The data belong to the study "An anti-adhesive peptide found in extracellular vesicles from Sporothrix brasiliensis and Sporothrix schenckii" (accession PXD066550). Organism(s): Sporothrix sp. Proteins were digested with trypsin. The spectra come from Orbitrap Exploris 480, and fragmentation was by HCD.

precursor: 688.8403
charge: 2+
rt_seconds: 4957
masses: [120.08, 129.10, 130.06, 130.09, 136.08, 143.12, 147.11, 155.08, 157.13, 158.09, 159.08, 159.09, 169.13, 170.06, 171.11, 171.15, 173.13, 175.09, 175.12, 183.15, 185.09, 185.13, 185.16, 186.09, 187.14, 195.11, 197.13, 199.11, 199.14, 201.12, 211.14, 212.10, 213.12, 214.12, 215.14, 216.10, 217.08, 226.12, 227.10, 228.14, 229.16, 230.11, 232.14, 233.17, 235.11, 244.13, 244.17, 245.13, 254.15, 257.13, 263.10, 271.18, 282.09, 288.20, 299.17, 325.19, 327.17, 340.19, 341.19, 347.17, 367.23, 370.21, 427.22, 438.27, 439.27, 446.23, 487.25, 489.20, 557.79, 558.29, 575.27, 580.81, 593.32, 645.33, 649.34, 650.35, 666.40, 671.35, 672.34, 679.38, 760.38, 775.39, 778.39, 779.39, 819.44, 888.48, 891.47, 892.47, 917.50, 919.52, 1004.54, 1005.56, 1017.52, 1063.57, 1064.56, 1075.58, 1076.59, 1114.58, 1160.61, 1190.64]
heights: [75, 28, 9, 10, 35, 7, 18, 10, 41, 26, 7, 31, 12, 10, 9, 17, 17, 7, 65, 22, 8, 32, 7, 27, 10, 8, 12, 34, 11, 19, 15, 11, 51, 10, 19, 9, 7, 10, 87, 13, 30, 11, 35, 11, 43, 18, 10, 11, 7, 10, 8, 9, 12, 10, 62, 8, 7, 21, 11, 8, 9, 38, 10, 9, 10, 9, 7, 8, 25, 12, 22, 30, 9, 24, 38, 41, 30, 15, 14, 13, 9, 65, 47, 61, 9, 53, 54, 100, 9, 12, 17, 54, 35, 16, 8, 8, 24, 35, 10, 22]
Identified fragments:
120.08 → imm F
158.09 → y1-NH3
175.12 → y1
232.14 → y2
235.11 → a2
263.10 → b2
340.19 → int. PEL
347.17 → y3
427.22 → int. PELS
446.23 → y4
487.25 → int. FPEL
489.20 → b4
557.79 → y10^2+
575.27 → y5
775.39 → y7
888.48 → y8
1017.52 → y9
1114.58 → y10
Leading candidate: DFPELSIEVDGR
Confidence: firm
PTMs: none
Chemical formula: C60H93N15O22
Calculated mass: 1375.6620 Da
Mass error: +3.0 ppm
Explained intensity: 25%
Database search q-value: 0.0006
Protein: V-type proton ATPase catalytic subunit A (VMA1, A0ABP0DBY9)
Measured neutral mass: 1375.666 Da
Stretches of unproven order: D1-F2, S6-I7